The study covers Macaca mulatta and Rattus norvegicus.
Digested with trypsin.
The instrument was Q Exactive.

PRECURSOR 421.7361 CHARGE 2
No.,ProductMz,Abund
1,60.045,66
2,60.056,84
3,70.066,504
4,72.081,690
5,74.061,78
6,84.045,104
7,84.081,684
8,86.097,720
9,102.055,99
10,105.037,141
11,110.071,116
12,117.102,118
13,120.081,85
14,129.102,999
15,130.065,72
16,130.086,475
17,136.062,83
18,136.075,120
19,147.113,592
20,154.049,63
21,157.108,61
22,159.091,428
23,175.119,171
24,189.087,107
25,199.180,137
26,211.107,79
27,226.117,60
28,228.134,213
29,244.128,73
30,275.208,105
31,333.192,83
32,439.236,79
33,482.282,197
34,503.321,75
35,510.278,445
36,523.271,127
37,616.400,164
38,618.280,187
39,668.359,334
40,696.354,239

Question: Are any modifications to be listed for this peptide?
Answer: No modification to report.

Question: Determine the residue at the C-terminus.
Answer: Lysine, symbol K.

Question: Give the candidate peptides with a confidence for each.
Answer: RPQGAWK
Match confidence: fairly confident

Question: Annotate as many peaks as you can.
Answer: 70.066 is immonium P; 84.045 is immonium Q-NH3; 84.081 is immonium K-NH3; 129.102 is y1-H2O; 130.086 is y1-NH3; 147.113 is y1; 159.091 is immonium W; 333.192 is y2; 439.236 is b4; 482.282 is a5; 510.278 is b5; 668.359 is a6; 696.354 is b6

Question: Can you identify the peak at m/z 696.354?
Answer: Ion: b6. m/z: 696.354. Corresponds to the first 6 residues (RPQGAW), charge 1+.